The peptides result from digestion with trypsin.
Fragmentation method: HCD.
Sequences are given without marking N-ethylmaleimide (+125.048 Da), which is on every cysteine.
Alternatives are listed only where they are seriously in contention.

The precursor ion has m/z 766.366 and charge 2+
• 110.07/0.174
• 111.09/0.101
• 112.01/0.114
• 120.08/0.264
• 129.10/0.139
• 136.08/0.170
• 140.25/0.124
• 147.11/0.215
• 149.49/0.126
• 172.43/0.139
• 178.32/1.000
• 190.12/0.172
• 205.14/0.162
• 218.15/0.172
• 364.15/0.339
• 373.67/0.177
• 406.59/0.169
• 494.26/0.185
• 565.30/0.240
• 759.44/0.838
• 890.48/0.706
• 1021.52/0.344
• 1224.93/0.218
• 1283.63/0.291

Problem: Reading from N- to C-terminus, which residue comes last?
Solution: The residue is lysine (K).

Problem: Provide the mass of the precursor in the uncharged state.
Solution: 1530.717 Da, from (m/z − 1.00728) × 2.

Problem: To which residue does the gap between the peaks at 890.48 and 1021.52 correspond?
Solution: The two peaks differ by 131.04; this matches methionine (M), residue mass 131.04.

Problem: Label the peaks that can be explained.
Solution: 759.44: y_9, 890.48: y_10, 1021.52: y_11, 364.15: b_3, 120.08: immonium F, 147.11: y_1, 218.15: y_2, 129.10: y_1-H2O

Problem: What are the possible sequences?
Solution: FTDFMMGGVSAAVAK
How sure: firm, 99%

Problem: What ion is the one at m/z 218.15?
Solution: What appears at m/z 218.15 is y_2, namely the last 2 residues (AK), charge 1+.

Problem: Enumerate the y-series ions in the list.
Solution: y1, y2, y9, y10 and y11.